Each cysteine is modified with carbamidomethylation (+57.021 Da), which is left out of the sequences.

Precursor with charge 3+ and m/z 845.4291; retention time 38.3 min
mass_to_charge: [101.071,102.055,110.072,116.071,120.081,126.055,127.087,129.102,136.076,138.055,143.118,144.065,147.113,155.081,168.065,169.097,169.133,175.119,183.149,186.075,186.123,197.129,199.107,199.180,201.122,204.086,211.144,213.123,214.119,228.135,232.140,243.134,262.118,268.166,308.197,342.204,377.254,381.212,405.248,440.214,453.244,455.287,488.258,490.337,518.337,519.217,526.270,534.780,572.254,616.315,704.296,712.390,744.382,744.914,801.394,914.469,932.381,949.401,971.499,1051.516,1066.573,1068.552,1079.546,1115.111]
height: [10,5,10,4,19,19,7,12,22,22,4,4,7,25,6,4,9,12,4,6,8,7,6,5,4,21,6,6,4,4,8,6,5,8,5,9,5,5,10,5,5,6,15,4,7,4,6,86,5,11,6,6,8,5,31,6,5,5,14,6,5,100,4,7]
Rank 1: FNQEGQSTGPPPLIPGLGQQGAQGR (confident)
Mods: none
Calculated monoisotopic mass: 2533.2673 Da
Mass error: -0.7 ppm
Backbone bonds with an ion: 12 of 24
Order not fixed by the main ion series: F1-N2, Q3-E4, G5-Q6, S7-G9, P11-I14, G16-L17, G18-Q19, G21-Q23
Ions assigned:
- 1068.552: y11
- 534.780: y11^2
- 801.394: y8
- 155.081: internal-GP
- 120.081: F immonium
- 488.258: y5
- 971.499: y10
- 175.119: y1
- 616.315: y6
- 101.071: Q immonium
- 405.248: internal-PPPL
- 232.140: y2
- 268.166: internal-IPG
- 127.087: internal-GP-CO
- 1051.516: y11-NH3
- 211.144: internal-PL
- 526.270: y11-NH3^2
- 704.296: b6
- 453.244: internal-PGLGQ
- 262.118: b2
- 949.401: b9
- 102.055: E immonium
- 744.914: y15^2
- 308.197: internal-PPL
- 932.381: b9-NH3
- 183.149: internal-PL-CO
- 228.135: internal-GLG
- 519.217: b4

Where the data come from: The sample is from Homo sapiens. Sample details: run type: fraction series; strain: MHCC97H; material: cells; health: hepatocellular carcinoma; method: Q Exactive, data-dependent LC-MS/MS. Tandem mass spectra were obtained by HCD.